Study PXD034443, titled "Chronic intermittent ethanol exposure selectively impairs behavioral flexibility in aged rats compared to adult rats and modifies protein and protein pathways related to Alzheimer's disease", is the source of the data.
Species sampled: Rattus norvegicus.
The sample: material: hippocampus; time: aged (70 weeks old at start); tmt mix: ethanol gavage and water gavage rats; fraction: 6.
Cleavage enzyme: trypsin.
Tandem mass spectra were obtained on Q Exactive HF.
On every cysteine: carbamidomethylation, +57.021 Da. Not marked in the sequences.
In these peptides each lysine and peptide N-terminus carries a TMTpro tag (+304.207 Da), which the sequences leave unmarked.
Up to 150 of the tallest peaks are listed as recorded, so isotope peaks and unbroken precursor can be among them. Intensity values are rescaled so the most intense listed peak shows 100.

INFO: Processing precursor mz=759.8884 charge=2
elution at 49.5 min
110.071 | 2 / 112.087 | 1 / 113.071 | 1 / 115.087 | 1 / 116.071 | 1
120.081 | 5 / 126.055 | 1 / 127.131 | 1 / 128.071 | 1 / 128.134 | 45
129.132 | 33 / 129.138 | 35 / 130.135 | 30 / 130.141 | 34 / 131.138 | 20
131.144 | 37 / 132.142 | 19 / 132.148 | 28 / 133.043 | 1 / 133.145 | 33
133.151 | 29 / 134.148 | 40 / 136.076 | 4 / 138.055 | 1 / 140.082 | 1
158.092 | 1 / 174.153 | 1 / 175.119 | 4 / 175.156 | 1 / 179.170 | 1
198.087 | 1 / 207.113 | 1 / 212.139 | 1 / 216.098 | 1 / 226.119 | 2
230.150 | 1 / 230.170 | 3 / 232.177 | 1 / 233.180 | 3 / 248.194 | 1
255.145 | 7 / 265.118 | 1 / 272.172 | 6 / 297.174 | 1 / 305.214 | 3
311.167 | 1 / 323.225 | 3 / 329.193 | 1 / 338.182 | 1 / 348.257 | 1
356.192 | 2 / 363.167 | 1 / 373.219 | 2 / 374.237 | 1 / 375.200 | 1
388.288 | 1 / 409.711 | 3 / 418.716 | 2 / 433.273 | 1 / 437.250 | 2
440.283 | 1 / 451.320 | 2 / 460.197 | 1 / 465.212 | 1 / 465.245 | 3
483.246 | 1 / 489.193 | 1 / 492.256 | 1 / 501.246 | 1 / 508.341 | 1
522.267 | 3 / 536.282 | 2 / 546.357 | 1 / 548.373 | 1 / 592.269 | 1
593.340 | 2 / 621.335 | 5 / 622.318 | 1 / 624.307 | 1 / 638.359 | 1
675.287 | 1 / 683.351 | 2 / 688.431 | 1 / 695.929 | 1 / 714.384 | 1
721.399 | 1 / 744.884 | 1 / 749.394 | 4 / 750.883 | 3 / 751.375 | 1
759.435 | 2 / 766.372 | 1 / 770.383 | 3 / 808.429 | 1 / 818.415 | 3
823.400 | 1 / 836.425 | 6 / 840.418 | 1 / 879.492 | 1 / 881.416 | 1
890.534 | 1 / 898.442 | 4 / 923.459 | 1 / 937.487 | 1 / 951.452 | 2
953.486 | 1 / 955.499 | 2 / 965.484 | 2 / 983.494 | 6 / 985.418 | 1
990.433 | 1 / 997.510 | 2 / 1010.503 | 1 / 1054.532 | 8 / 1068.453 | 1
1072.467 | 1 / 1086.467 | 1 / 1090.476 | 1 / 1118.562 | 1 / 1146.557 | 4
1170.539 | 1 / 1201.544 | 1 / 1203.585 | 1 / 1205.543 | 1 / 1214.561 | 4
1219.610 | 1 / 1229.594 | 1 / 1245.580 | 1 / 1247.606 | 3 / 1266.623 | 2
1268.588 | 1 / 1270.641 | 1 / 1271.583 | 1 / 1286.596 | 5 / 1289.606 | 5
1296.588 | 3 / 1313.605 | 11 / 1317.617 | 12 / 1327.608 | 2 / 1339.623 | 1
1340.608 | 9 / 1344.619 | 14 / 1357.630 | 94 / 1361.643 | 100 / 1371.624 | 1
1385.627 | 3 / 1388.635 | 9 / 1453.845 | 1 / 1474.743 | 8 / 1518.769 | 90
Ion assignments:
y_1 175.119
y_2 272.172
y_3 373.219
y_4 536.282
y_5 683.351
y_6 770.383
y_7 898.442
y_8 997.510
y_9 1054.532
b_1 465.245
b_2 522.267
b_3 621.335
b_4 749.394
b_5 836.425
b_6 983.494
b_7 1146.557
b_8 1247.606
y_1-17 158.092
y_2-17 255.145
y_3-17 356.192
y_7-17 881.416
b_5-18 818.415
b_6-18 965.484
b_8-18 1229.594
a_1 437.250
a_3 593.340
a_4 721.399
a_5 808.429
a_6 955.499
a_7 1118.562
a_8 1219.610
precursor-18(2+) 750.883
precursor-17(2+) 751.375
precursor 1518.769
immonium R-17 112.087
immonium F 120.081
immonium C(cam) 133.043
immonium Y 136.076
whole tag 305.214
reporter ion 127.131
reporter ion 128.134
reporter ion 129.132
reporter ion 129.138
reporter ion 130.135
reporter ion 130.141
reporter ion 131.138
reporter ion 131.144
reporter ion 132.142
reporter ion 132.148
reporter ion 133.145
reporter ion 133.151
reporter ion 134.148
Candidates:
1. CGVQSFYTPR (prob. 99%)
PTMs: only the fixed ones
Formula: C61[13C]7H104N16[15N]2O19S
Monoisotopic mass: 1517.7621 Da
Precursor error: +0.1 ppm
Cleavages seen: 9 of 9
Measured neutral mass: 1517.762 Da
Order taken from the database: none